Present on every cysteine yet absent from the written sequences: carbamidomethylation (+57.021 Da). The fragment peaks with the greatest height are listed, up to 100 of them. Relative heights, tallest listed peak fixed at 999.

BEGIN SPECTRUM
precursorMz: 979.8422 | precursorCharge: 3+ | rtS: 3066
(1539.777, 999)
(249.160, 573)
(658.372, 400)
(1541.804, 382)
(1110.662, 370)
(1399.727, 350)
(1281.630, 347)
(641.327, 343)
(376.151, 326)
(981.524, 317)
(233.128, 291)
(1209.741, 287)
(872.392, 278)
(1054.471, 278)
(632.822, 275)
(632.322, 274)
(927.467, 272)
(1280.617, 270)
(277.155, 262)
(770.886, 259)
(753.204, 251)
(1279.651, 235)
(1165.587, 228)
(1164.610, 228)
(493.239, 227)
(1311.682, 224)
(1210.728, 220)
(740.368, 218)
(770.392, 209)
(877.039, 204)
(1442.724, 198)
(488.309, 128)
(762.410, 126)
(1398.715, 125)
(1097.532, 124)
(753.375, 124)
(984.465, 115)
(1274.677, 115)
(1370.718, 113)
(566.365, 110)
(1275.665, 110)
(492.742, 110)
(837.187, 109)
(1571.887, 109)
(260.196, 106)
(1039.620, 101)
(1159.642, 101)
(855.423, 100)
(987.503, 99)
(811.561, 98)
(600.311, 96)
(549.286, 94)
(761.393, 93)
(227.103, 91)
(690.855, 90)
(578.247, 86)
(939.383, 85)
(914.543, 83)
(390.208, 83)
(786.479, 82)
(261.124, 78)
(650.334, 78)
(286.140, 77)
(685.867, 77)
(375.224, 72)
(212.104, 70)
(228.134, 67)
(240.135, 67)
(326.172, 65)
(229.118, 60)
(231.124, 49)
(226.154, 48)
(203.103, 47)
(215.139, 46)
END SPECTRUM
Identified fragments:
m/z 1539.78: y13
m/z 249.16: a2
m/z 1281.63: b11-H2O
m/z 641.33: b11-H2O++
m/z 376.15: int(PYD)
m/z 277.16: b2
m/z 1279.65: y11
m/z 1164.61: y10
m/z 493.24: b4
m/z 740.37: b6-H2O
m/z 770.39: y13++
m/z 1442.72: y12
m/z 488.31: y4
m/z 1398.72: b12
m/z 984.47: b8
m/z 492.74: b8++
m/z 260.20: y2
m/z 855.42: b7
m/z 549.29: b9++
m/z 761.39: y13-H2O++
m/z 690.86: b12-H2O++
m/z 914.54: y8
m/z 786.48: y7
m/z 650.33: b11++
m/z 375.22: y3
ID: YLTDKHPEITTVPYDSYQNAILDLK 90%
Mods: none; Calculated monoisotopic mass: 2936.4808 Da; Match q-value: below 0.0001; Observed mass: 2936.505 Da

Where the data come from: The peptides come from proteins digested with trypsin. Acquisition details: instrument Q Exactive HF, fragmentation HCD.